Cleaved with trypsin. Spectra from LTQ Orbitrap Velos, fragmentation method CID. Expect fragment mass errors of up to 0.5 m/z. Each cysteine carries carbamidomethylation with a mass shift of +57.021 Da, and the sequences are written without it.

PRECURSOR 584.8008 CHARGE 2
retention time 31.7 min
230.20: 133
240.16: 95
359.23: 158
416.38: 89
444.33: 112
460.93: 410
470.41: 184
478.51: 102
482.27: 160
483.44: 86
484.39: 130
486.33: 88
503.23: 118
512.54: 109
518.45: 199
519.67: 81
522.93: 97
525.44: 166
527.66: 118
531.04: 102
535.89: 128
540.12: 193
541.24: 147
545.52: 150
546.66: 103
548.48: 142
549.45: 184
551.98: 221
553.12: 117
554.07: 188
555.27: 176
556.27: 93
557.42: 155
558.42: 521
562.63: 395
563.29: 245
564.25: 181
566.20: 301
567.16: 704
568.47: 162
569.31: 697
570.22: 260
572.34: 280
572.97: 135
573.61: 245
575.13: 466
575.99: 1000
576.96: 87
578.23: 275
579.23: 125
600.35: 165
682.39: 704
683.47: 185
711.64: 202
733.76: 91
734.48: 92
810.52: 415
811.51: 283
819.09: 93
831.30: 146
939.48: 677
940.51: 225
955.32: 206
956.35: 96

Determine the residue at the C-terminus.
That is arginine (R).

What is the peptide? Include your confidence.
1. TQEKLSSGYR (99%)

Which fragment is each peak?
  230.20 b2
  359.23 b3
  470.41 b4-NH3 or y8++
  482.27 y4
  569.31 y5
  570.22 y5 13C
  575.99 p-H2O++
  600.35 b5
  682.39 y6
  683.47 y6 13C
  810.52 y7
  831.30 b8
  939.48 y8
  940.51 y8 13C

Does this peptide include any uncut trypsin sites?
1; cleavage was missed after K4.

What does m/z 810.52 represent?
m/z 810.52 is labelled y7, which refers to the last 7 residues (KLSSGYR), charge 1+.